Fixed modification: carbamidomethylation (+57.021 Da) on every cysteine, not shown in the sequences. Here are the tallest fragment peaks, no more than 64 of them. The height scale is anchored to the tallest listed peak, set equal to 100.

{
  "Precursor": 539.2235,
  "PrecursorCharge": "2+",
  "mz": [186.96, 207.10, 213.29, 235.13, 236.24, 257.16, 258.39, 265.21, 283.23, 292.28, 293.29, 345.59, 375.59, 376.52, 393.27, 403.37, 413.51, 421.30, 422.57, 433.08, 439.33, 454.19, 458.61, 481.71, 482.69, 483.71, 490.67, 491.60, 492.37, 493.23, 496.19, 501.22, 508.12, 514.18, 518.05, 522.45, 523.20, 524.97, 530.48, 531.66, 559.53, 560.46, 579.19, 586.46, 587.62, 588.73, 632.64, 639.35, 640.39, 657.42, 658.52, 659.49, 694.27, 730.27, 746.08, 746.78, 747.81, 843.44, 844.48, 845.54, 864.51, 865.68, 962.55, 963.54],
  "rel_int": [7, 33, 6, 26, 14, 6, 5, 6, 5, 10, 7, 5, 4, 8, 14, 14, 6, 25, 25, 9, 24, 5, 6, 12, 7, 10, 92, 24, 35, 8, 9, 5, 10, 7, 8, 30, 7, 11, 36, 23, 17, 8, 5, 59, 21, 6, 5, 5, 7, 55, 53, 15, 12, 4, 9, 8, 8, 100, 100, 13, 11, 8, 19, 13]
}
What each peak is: 283.23 (y2 +S(ph)P), 439.33 (y3 +R), 586.46 (y4 +F), 657.42 (y5 +A), 843.44 (y7 +GE), 422.57 (y7(2+)), 235.13 (b2 +YA), 292.28 (b3 +G), 421.30 (b4 +E), 492.37 (b5 +A), 962.55 (b8 +FRS(ph)), 265.21 (y2-H2O), 559.53 (y5-H3PO4), 640.39 (y5-NH3), 403.37 (b4-H2O), 864.51 (b8-H3PO4), 433.08 (b8-H3PO4(2+)), 207.10 (a2), 393.27 (a4), 490.67 (precursor-H3PO4(2+)), 530.48 (precursor-H2O(2+)), 493.23 (b5 iso1), 560.46 (y5-H3PO4 iso1), 587.62 (y4 iso1), 865.68 (b8-H3PO4 iso1), 963.54 (b8 iso1)
Peptide matches:
#1 YAGEAFRS(ph)P - 98%
Cleavages seen: 7 of 8
Species: Arabidopsis thaliana
Precursor neutral mass: 1076.432 Da

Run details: The sample is from Arabidopsis thaliana. Sample details: strain: Columbia-0; genotype: wild type; time: 10 d growth, 5 min treatment; medium: modified Murashige and Skoog liquid medium with 1% sucrose; extract: soluble fraction, phosphopeptides enriched by TiO2; fraction: SCX fraction 6. Spectra from LTQ Orbitrap. The fragment scans are low resolution (about ±0.5 m/z).